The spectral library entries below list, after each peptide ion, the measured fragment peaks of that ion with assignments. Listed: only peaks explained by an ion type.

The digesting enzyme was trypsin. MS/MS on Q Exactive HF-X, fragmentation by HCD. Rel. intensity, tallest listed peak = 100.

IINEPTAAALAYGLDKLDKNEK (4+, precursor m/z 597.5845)
102.057 11 imm. E
129.104 18 y1-H2O
136.077 43 imm. Y
147.115 10 y1
157.135 16 internal AL-CO
185.131 12 internal AL
199.110 9 internal PT
199.183 100 a2
216.101 30 internal NE-CO
226.085 19 internal NE-H2O
227.178 34 b2
244.096 33 internal NE
390.203 10 y3
470.266 17 b4
518.300 20 y4
580.328 39 y10++
633.327 14 y5
640.022 41 y18+++
650.359 10 b6-H2O
653.346 11 y11-NH3++
661.859 69 y11++
697.377 97 y12++
739.407 19 b7
746.412 11 y6
753.922 55 y13++
789.439 42 y14++
810.447 14 b8
824.960 34 y15++
860.477 27 y16++
874.509 11 y7
881.483 23 b9
911.002 16 y17++
959.531 53 y18++
989.541 11 y8
1159.644 13 y10
Confidence in the match: near certain, 99%

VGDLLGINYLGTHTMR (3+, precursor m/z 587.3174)
104.054 43 imm. M
129.104 27 a2
136.077 23 imm. Y
143.120 29 internal LG-CO
157.099 21 b2
171.115 18 internal LG
175.121 17 y1
201.126 25 internal DL-CO
227.178 16 internal LL
229.121 16 internal DL
272.127 100 b3
285.159 28 internal GIN
286.142 36 internal GDL
357.217 32 a4
385.211 20 b4
399.229 22 internal GDLL
544.274 21 y4
546.772 24 y9++
631.826 34 y11++
688.370 23 y12++
702.343 97 y6
815.430 53 y7
978.494 27 y8
1092.537 40 y9
1262.642 19 y11
Confidence in the match: near certain, 99%

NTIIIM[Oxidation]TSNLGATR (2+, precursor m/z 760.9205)
171.115 17 internal LG
175.121 23 y1
188.106 19 a2
198.090 31 b2-H2O
216.101 71 b2
301.192 23 a3
311.175 61 b3-H2O
329.186 100 b3
404.230 28 y4
442.272 45 b4
718.394 26 y7
902.482 31 y9-CH4SO
966.481 60 y9
1015.570 46 y10-CH4SO
1079.565 81 y10
1128.656 33 y11-CH4SO
1192.651 62 y11
Confidence in the match: near certain, 99%